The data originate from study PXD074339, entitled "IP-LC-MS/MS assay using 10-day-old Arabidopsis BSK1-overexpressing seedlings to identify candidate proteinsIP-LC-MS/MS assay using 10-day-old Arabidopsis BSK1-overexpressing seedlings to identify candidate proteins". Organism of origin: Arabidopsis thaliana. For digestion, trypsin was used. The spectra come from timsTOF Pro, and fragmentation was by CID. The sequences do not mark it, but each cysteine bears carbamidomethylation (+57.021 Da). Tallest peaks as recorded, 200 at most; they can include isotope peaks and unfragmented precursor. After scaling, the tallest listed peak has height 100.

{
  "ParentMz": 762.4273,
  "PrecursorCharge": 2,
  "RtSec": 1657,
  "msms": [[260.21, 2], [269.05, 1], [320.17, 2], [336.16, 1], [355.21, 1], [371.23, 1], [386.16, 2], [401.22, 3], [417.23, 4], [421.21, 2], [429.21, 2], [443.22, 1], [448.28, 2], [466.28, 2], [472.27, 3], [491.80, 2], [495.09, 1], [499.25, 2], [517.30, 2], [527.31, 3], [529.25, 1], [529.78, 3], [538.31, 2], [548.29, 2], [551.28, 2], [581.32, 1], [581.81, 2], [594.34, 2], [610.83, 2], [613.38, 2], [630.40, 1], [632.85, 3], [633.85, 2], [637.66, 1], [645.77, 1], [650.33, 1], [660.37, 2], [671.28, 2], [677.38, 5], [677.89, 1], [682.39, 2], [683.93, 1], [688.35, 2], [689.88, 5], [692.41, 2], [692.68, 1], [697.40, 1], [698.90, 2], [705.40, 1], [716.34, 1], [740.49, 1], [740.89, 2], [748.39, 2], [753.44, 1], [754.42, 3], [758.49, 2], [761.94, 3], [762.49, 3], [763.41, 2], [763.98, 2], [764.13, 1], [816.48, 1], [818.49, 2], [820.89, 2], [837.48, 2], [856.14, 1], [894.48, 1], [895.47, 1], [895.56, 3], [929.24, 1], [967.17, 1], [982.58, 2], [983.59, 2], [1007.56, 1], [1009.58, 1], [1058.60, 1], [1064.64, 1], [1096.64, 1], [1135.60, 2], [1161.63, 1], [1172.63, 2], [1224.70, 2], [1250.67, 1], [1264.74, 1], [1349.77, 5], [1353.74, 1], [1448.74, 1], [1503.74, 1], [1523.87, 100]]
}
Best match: AVEELSHKIQEIK [90%]
Modified residues: none; Molecular formula: C67H114N18O22; Monoisotopic mass: 1522.8355 Da; Error: +3.0 ppm; Intensity explained: 12%; Backbone bonds with an ion: 8 of 12; Order taken from the database: A1-V2, E4-L5, E11-K13
Peak labels:
  517.30 y4
  630.40 y5
  758.49 y6
  448.28 y7^2+
  982.58 y8
  491.80 y8^2+
  1224.70 y10
  1353.74 y11
  677.38 y11^2+
  894.48 b8
  1007.56 b9
  1135.60 b10
  371.23 y3-H2O
  740.49 y6-H2O
  753.44 parent-H2O^2+
  677.89 y11^2+ 13C
  983.59 y8 13C